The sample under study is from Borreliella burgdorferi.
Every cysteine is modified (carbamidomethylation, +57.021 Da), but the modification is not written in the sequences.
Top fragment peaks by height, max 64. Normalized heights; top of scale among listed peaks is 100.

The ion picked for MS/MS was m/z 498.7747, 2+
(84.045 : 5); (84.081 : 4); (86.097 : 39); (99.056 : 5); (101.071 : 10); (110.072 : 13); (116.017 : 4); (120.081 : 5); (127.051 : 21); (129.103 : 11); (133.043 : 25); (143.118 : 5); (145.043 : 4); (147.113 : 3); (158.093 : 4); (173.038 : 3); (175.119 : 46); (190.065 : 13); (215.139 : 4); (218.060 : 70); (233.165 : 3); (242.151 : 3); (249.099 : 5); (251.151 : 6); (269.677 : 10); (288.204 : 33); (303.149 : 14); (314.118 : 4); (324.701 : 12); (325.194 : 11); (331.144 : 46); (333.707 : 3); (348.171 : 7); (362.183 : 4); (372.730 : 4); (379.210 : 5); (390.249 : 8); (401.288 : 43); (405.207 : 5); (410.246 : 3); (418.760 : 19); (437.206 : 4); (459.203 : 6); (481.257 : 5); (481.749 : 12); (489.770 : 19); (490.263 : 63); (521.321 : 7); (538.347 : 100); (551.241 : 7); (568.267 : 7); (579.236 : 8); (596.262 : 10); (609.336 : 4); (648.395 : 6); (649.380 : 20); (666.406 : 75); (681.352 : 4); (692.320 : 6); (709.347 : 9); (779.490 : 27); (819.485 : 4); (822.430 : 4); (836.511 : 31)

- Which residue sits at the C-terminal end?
  R, that is, arginine.

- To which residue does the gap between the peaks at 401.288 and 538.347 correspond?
  The gap is 137.059, which matches histidine (H), residue mass 137.059.

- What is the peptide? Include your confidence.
    (+42.01)-N(+0.98)TISHLLR, probable

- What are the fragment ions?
  m/z 175.12: y1 +R
m/z 288.20: y2 +L
m/z 401.29: y3 +L
m/z 538.35: y4 +H
m/z 269.68: y4++
m/z 596.26: b5
m/z 709.35: b6 +L
m/z 822.43: b7 +L
m/z 158.09: y1-NH3
m/z 521.32: y4-NH3
m/z 692.32: b6-NH3
m/z 568.27: a5
m/z 681.35: a6
m/z 489.77: precursor-H2O++
m/z 490.26: precursor-NH3++
m/z 215.14: int TI
m/z 251.15: int HL
m/z 86.10: immonium L/I
m/z 110.07: immonium H

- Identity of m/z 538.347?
  The annotation at m/z 538.347 is y4, which stands for the last 4 residues (HLLR), charge 1+.